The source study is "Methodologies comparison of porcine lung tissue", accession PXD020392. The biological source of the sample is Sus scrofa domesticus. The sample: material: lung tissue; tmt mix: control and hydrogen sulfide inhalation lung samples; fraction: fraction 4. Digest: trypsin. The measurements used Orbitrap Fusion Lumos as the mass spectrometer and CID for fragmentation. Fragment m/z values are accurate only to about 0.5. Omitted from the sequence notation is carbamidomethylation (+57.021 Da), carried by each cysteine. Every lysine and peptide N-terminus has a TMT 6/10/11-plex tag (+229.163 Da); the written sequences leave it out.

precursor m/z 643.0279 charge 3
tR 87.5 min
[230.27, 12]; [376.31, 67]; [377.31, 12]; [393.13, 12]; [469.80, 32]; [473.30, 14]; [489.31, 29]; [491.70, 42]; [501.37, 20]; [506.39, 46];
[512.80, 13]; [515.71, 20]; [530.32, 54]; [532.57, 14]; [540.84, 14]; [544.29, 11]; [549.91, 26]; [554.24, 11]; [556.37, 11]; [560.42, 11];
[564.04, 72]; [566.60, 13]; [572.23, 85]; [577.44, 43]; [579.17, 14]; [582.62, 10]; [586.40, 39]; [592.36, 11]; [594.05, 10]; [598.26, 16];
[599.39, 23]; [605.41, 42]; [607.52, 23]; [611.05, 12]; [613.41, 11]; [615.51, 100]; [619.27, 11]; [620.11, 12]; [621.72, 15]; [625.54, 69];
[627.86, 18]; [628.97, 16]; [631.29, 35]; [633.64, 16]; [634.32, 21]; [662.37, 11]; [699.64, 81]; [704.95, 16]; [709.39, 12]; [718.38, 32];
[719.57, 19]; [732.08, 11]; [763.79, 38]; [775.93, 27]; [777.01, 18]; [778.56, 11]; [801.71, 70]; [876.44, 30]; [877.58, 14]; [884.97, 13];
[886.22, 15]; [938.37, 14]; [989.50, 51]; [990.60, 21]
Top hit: LYQEIIHYFDK (confidence 99%)
Explained intensity: 27%
Cleavages seen: 6 of 10
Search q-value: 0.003
Order not shown by the fragments: L1-Y2, E4-I5, Y8-D10
Identified fragments: 376.31 y1 | 377.31 y1 iso1 | 469.80 y5++ | 473.30 y2-H2O | 506.39 b2 | 564.04 b7++ | 634.32 b3 | 801.71 y4 | 876.44 b5 | 877.58 b5 iso1 | 938.37 y5 | 989.50 b6 | 990.60 b6 iso1